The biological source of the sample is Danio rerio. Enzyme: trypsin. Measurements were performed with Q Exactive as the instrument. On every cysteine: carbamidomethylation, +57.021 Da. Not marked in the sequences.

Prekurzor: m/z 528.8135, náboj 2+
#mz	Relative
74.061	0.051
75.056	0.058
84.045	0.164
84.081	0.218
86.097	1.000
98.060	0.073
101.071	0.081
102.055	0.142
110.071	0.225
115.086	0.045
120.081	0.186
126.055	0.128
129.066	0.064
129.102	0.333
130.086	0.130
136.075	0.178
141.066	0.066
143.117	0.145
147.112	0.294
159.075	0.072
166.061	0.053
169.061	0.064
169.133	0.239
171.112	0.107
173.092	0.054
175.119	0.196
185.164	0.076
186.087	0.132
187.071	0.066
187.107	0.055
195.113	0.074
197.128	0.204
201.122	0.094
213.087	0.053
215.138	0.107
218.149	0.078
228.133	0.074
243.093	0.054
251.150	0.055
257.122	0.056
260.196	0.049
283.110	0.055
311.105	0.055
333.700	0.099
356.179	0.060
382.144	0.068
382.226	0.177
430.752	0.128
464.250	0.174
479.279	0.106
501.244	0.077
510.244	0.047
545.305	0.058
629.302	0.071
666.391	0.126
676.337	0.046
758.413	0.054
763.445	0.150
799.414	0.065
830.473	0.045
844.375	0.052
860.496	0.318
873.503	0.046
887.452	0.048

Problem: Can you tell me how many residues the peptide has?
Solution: 10 residues.

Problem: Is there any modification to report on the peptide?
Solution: Negative.

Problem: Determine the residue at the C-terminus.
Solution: The residue is arginine (R).

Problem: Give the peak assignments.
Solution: 86.097 (L/I immonium) | 169.133 (a2) | 175.119 (y1) | 197.128 (b2) | 333.700 (y6²⁺) | 382.226 (y7²⁺) | 430.752 (y8²⁺) | 479.279 (y9²⁺) | 666.391 (y6) | 763.445 (y7) | 860.496 (y8)

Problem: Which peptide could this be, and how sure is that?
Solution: VPPPPPPLSR
P(correct): 0.99